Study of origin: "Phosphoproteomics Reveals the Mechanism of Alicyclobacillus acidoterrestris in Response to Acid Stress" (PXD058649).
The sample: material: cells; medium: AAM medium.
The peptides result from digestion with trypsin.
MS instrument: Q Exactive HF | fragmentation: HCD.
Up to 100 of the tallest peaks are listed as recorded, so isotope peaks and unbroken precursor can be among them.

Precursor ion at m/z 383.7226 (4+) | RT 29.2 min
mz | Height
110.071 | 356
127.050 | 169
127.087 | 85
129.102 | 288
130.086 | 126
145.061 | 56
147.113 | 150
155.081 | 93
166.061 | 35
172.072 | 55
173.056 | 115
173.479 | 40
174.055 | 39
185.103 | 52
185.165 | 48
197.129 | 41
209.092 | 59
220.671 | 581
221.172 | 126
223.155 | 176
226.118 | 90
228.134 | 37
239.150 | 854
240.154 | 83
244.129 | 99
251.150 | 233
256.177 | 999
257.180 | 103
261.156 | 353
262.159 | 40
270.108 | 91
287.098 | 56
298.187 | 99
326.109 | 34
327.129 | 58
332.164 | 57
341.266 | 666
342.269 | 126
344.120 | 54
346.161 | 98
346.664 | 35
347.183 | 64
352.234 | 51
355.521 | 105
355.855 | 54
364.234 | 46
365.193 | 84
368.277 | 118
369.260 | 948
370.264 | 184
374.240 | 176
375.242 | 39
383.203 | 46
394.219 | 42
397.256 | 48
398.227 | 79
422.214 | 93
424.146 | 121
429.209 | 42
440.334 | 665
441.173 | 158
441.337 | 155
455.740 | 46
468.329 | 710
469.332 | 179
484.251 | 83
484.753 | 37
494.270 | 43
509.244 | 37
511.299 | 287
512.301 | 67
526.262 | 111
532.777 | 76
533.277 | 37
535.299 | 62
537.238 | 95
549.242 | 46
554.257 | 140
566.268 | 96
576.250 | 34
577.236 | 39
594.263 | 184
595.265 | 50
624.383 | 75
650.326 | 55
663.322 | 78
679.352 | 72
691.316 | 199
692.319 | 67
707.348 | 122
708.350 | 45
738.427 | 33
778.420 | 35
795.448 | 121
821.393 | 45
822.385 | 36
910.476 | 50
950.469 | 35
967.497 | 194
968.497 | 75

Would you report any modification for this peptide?
None to report.

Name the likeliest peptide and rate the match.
{"VRLVPGDGNIHINK": 0.99}

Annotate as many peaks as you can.
y1 = 147.113 | y2 = 261.156 | y3 = 374.240 | y4 = 511.299 | y5 = 624.383 | y6 = 738.427 | y7 = 795.448 | y7++ = 398.227 | y8 = 910.476 | y8++ = 455.740 | y9 = 967.497 | y9++ = 484.251 | y10++ = 532.777 | y10+++ = 355.521 | b2 = 256.177 | b3 = 369.260 | b4 = 468.329 | y1-H2O = 129.102 | y1-NH3 = 130.086 | y2-NH3 = 244.129 | y4-NH3 = 494.270 | y7-NH3 = 778.420 | y9-NH3 = 950.469 | b2-NH3 = 239.150 | b3-NH3 = 352.234 | a3 = 341.266 | a4 = 440.334 | internal-PG-CO = 127.087 | internal-GD-CO = 145.061 | internal-PG = 155.081 | internal-GN = 172.072 | internal-GD = 173.056 | internal-VP = 197.129 | internal-IH-CO = 223.155 | internal-NI = 228.134 | internal-IH = 251.150 | internal-PGD = 270.108 | internal-DGN = 287.098 | internal-PGDG = 327.129 | internal-GDGN = 344.120 | internal-IHI = 364.234 | internal-NIH = 365.193 | internal-GNIH = 422.214 | internal-PGDGN = 441.173 | internal-PGDGNI = 554.257 | imm(H) = 110.071 | b2-NH3 iso1 = 240.154 | b2 iso1 = 257.180 | y2 iso1 = 262.159 | a3 iso1 = 342.269 | y10+++ iso1 = 355.855 | b3 iso1 = 370.264 | y3 iso1 = 375.242 | a4 iso1 = 441.337 | b4 iso1 = 469.332 | y9++ iso1 = 484.753 | y4 iso1 = 512.301 | y10++ iso1 = 533.277 | y9 iso1 = 968.497